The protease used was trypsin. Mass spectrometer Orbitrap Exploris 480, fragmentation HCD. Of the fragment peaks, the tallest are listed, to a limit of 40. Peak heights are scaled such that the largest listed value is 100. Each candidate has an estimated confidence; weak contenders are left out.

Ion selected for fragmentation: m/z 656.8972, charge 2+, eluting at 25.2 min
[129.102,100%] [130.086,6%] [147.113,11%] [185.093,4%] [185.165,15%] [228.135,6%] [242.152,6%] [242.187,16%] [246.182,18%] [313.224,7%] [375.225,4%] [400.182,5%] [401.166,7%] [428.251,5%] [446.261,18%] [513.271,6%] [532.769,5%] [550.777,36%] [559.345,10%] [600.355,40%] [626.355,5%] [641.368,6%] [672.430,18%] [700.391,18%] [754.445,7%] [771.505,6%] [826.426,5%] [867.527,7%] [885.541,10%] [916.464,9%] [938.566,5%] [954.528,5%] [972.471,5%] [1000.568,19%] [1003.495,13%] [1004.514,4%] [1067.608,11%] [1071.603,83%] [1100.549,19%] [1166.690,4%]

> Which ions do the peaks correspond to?
129.102 -> y1-H2O+, 1071.603 -> y10+, 600.355 -> y11++, 1000.568 -> y9+, 246.182 -> y2+, 672.430 -> y6+, 446.261 -> y4+, 242.187 -> b2+, 1067.608 -> b10+, 147.113 -> y1+, 885.541 -> y8+, 559.345 -> y5+, 867.527 -> b8+, 313.224 -> b3+, 754.445 -> b7+, 641.368 -> b6+, 771.505 -> y7+, 130.086 -> y1-NH3+, 400.182 -> internal ADNV, 428.251 -> b4+, 938.566 -> b9+, 375.225 -> y3+, 1166.690 -> b11+

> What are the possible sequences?
LKADNVLIAEVK - 0.99
Likely also present: VIPSTDPVDLEK (2+), giving 700.391 -> y6+, 916.464 -> y8+, 1003.495 -> y9+, 1100.549 -> y10+